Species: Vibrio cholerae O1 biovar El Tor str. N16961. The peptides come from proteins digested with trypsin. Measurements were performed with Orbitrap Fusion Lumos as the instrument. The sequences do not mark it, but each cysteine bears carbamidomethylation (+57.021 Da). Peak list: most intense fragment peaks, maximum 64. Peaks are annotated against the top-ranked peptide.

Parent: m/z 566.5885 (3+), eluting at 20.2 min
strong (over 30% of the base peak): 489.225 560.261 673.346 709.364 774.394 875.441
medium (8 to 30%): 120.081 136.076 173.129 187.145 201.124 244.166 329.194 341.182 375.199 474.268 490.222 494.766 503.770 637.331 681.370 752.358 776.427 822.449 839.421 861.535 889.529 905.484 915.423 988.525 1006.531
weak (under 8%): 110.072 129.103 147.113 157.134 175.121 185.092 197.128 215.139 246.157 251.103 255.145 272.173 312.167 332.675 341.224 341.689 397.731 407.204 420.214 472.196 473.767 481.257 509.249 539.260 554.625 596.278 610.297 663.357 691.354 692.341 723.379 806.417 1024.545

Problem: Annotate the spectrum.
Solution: y1 +R 175.12 | y2 +A 246.16 | y3 +E 375.20 | y4 +V 474.27 | y5 +Y 637.33 | y6 +D 752.36 | y7 +Y 915.42 | b2 +TV 201.12 | a2 173.13 | imm F 120.08 | imm Y 136.08

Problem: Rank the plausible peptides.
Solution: TVM[Oxidation]SNFSYDYVEAR
P(correct): 99%
Likely co-fragmented peptide: VTSHNGLLTTLACGPR, 3+, precursor 566.30. Ions: y2 272.17 | y3 329.19 | y4 489.23 | b5 539.26 | y5 560.26 | b6 596.28 | y6 673.35 | b7 709.36 | y7 774.39 | b8 822.45 | y8 875.44 | y9 988.53 | b10 1024.55